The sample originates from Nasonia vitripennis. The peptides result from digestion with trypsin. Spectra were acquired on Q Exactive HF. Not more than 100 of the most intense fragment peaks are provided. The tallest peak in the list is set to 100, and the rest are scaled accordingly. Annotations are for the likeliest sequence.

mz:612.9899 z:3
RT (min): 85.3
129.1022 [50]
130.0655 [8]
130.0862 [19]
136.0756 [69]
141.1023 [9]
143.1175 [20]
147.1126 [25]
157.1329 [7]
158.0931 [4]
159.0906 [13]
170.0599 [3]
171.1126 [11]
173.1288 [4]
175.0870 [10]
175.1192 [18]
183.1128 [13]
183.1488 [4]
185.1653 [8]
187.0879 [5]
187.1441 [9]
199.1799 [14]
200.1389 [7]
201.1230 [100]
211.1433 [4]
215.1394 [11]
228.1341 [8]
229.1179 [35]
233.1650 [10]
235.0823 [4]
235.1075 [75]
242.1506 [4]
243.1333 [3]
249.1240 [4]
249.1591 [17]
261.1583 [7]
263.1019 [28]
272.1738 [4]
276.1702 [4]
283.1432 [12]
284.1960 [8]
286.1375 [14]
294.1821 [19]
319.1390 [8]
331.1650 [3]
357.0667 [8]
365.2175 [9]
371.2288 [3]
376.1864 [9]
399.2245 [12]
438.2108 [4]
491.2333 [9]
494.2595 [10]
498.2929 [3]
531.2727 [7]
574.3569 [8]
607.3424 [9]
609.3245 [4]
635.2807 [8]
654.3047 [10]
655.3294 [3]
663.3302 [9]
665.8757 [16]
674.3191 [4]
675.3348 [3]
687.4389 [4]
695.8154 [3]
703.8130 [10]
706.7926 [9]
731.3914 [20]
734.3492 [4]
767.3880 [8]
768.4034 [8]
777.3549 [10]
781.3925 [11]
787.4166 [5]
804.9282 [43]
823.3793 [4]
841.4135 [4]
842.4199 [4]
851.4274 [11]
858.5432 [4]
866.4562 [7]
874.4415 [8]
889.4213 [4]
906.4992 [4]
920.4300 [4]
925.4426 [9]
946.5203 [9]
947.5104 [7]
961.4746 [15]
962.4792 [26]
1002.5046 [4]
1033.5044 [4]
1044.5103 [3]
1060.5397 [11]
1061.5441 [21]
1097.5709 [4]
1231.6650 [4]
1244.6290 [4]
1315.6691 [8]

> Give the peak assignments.
201.1230 -> a2, 129.1022 -> y1-H2O, 804.9282 -> y13(2+), 229.1179 -> b2, 147.1126 -> y1, 1061.5441 -> y9, 731.3914 -> y12(2+), 294.1821 -> y2, 130.0862 -> y1-NH3, 665.8757 -> y11(2+), 183.1128 -> y3(2+), 494.2595 -> y4, 376.1864 -> b3, 365.2175 -> y3, 607.3424 -> y5, 946.5203 -> y8, 531.2727 -> y9(2+), 609.3245 -> y10(2+), 276.1702 -> y2-H2O, 1044.5103 -> y9-NH3

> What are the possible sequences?
DLFMLRDPELIEAFK, 0.99

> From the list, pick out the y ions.
y1, y2, y3, y4, y5, y8, y9, y10, y11, y12 and y13.